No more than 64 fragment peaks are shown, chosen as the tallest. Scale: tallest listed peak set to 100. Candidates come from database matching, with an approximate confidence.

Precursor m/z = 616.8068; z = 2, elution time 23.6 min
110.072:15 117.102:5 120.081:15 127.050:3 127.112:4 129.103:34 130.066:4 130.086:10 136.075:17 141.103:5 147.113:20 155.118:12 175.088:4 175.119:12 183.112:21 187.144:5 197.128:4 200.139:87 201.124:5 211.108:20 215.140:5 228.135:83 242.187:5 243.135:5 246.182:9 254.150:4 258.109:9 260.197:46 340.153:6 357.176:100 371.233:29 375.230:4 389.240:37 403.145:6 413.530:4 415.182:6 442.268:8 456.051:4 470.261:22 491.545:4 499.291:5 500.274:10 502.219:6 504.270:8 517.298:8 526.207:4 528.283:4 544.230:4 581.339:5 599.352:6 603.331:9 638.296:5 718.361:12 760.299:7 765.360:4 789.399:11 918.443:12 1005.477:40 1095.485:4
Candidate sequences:
* NLSEADVEEVK (secure, 99%)
Modified residues: none
Molecular formula: C51H85N13O22
Calculated monoisotopic mass: 1231.5932 Da
Matched intensity: 43%
Cleavages seen: 9 of 10
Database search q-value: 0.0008
Observed mass: 1231.599 Da
Residues whose order the peaks leave open: N1-L2
Fragment matches:
200.139 a2+
228.135 b2+
1005.477 y9+
129.103 y1-H2O+
147.113 y1+
211.108 b2-NH3+
918.443 y8+
718.361 y6+
789.399 y7+
130.086 y1-NH3+
246.182 y2+
603.331 y5+
504.270 y4+
415.182 int. EADV
403.145 int. SEAD
375.230 y3+

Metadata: Protease used: trypsin. Instrument: Q Exactive, HCD.